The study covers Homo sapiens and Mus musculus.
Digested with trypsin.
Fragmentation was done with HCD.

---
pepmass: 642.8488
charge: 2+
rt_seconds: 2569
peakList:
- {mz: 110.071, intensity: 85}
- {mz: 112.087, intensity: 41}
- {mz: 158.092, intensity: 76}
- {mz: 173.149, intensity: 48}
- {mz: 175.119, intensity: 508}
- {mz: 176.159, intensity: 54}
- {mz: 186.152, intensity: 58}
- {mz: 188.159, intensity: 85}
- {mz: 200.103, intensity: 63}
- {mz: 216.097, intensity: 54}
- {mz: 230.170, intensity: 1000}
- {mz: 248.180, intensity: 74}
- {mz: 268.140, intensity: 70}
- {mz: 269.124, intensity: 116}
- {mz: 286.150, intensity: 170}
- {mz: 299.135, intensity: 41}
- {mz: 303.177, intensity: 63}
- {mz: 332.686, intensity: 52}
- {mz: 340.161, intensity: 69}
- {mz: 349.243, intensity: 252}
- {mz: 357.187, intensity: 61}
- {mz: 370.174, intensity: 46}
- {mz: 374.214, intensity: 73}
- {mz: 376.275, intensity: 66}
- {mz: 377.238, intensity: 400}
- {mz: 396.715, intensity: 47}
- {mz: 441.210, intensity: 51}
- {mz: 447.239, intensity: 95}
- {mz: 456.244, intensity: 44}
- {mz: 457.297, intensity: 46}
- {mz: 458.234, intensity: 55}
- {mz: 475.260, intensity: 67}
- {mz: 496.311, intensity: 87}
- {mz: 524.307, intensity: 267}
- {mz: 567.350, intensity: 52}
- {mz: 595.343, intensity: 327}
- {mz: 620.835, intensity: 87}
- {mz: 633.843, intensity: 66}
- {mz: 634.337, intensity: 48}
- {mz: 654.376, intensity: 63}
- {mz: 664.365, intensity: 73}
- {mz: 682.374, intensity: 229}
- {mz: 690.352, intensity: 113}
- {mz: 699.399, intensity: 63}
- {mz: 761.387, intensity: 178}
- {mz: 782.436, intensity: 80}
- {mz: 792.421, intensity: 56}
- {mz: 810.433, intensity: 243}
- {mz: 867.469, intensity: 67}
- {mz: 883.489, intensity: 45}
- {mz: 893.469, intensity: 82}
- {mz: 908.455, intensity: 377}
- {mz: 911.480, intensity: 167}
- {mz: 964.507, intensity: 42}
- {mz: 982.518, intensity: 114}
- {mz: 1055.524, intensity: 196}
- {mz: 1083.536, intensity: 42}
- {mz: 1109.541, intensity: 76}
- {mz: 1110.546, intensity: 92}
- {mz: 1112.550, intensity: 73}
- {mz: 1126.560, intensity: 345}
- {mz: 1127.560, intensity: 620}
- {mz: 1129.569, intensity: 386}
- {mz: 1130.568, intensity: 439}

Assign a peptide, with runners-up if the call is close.
[TMT6plex]-FFASQTAQR [99%]

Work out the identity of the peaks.
112.087 R-NH3 immonium, 158.092 y1-NH3, 175.119 y1, 200.103 AQ internal, 216.097 SQ internal, 230.170 whole tag, 286.150 y2-NH3, 303.177 y2, 349.243 a1, 357.187 y3-NH3, 374.214 y3, 377.238 b1, 458.234 y4-NH3, 475.260 y4, 496.311 a2, 524.307 b2, 567.350 a3, 595.343 b3, 633.843 prec-H2O^2, 634.337 prec-NH3^2, 654.376 a4, 664.365 b4-H2O, 682.374 b4, 690.352 y6, 761.387 y7, 782.436 a5, 792.421 b5-H2O, 810.433 b5, 883.489 a6, 893.469 b6-H2O, 908.455 y8, 911.480 b6, 964.507 b7-H2O, 982.518 b7

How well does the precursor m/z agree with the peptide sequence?
m/z (calc) = 642.8485; error = +0.4 ppm.

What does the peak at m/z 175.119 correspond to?
The peak at m/z 175.119 is the ion y1, which here means the last residue (R), charge 1+.

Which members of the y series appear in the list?
y1, y2, y3, y4, y6, y7 and y8.